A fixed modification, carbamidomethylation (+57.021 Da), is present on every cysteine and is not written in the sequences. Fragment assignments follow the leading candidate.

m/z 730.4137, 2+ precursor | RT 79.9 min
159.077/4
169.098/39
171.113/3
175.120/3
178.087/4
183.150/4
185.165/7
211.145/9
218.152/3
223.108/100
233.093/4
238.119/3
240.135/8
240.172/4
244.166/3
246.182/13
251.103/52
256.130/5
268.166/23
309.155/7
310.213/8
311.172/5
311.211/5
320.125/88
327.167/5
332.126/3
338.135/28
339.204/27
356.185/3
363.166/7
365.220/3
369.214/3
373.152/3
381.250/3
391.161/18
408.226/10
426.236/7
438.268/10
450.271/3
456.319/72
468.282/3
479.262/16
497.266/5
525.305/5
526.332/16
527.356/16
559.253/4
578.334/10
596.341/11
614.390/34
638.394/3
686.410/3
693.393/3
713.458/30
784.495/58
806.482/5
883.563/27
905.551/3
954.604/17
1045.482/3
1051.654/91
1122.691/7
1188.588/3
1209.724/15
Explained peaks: y2 (246.182) | y4 (456.319) | y5 (527.356) | y6 (614.390) | y7 (713.458) | y8 (784.495) | y9 (883.563) | y10 (954.604) | y11 (1051.654) | y11++ (526.332) | y12 (1122.691) | y13 (1209.724) | b2 (251.103) | b3 (338.135) | b2-H2O (233.093) | b3-H2O (320.125) | b4-H2O (391.161) | b6-H2O (559.253) | a2 (223.108) | int(SA) (159.077) | int(AP) (169.098) | int(AV) (171.113) | int(PI-CO) (183.150) | int(PI) (211.145) | int(SAP-H2O) (238.119) | int(APA) (240.135) | int(SAP) (256.130) | int(PAV) (268.166) | int(PIV) (310.213) | int(SAPA) (327.167) | int(APAV) (339.204) | int(SAPI) (369.214) | int(APIV) (381.250) | int(PAVAVS) (525.305)
Proposed peptide: SYSAPAVAVSAPIVK
ID confidence: 0.99
Mods: none
Monoisotopic mass: 1458.8082 Da
Mass error: +3.2 ppm
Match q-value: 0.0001
Neutral mass: 1458.813 Da

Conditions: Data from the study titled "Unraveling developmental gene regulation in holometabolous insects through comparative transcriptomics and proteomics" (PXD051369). The sample was sourced from Bombyx mori. Digestion was done with trypsin. Spectra were acquired by HCD fragmentation; the instrument was Orbitrap Exploris 480.